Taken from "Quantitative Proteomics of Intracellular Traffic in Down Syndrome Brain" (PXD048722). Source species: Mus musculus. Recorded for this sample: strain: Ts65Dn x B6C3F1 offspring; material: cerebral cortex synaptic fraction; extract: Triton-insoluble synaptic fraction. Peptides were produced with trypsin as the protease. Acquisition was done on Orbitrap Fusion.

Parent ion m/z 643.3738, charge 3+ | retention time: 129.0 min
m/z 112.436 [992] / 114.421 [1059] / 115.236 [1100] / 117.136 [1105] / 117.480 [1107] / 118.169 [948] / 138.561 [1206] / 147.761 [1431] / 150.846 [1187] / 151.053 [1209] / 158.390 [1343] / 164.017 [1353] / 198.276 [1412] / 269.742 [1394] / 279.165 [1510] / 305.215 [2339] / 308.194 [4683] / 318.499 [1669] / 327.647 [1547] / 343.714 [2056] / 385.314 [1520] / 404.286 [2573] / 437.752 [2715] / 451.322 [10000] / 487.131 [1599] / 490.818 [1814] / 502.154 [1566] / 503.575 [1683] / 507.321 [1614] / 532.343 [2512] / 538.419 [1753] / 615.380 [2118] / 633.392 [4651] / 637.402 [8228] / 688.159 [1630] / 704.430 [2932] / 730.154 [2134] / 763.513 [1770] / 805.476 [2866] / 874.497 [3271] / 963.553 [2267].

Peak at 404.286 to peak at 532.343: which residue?
The gap comes to 128.057. The residue that fits is glutamine (Q), residue mass 128.059.

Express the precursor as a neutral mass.
Applying (m/z − 1.00728) × 3 yields 1927.100 Da.

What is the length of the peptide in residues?
Number of residues: 12.

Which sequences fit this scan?
[TMTpro]-VQTATSANTLWK[TMTpro] (prob. 99%)

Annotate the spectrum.
- y1, 451.322
- y2, 637.402
- b3, 633.392
- b6-H2O, 874.497
- b4, 704.430
- b5, 805.476
- b1, 404.286
- b2, 532.343
- intact tag, 305.215
- b7, 963.553
- b3-H2O, 615.380

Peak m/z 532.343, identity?
The peak at m/z 532.343 is b2: the first 2 residues (VQ), charge 1+.

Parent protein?
ArfGAP with SH3 domain, ankyrin repeat and PH domain 2 (Asap2, E9PX52), residues 795 to 806.